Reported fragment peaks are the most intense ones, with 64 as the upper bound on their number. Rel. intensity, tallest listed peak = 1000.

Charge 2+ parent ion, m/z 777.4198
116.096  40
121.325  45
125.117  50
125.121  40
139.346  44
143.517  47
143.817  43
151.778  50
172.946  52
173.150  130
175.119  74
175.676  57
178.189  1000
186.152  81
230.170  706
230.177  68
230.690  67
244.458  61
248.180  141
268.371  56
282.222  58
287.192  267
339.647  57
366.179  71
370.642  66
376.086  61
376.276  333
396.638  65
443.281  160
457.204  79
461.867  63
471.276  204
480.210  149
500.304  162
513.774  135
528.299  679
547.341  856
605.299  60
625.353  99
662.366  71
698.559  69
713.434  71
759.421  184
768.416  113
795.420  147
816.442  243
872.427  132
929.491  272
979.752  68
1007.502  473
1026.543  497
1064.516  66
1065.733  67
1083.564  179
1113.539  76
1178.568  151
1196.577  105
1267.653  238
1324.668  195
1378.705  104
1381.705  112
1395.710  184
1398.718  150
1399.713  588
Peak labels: 230.170 -> cleaved tag, 287.192 -> b1, 376.276 -> y1, 443.281 -> a3, 471.276 -> b3, 480.210 -> int PP(ox)GPD, 500.304 -> a4, 513.774 -> y8²⁺, 528.299 -> b4, 547.341 -> y3, 625.353 -> b5, 662.366 -> y4, 759.421 -> y5, 768.416 -> parent-H2O²⁺, 795.420 -> b7, 816.442 -> y6, 929.491 -> y7, 1007.502 -> b9, 1026.543 -> y8, 1064.516 -> b10, 1083.564 -> y9, 1178.568 -> b11, 1267.653 -> y11
Top hit: (tmt)-GPSGPP(ox)GPDGNK(tmt)
Est. probability: 90%
Lower-ranked matches: -
Modified residues: a TMT 6/10/11-plex tag on the N-terminus, oxidation on P6 and a TMT 6/10/11-plex tag on K12; Formula: C61[13C]8H110N16[15N]2O22; Monoisotopic mass: 1552.8251 Da; Mass error: -0.0 ppm; Cleavages seen: 10 of 11; From protein: Collagen alpha-2(I) chain (COL1A2, P08123); Protein positions: 610-621; Organism: Homo sapiens; Neutral mass: 1552.825 Da; Stretches of unproven order: P2-S3

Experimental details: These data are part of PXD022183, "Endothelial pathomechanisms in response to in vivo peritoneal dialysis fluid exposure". The sample derives from Homo sapiens. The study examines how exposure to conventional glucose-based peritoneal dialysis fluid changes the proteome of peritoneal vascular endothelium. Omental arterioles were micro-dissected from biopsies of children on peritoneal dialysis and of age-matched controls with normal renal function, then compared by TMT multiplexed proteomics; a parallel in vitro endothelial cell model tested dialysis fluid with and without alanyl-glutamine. Digest: trypsin. These are HCD spectra acquired on Q Exactive.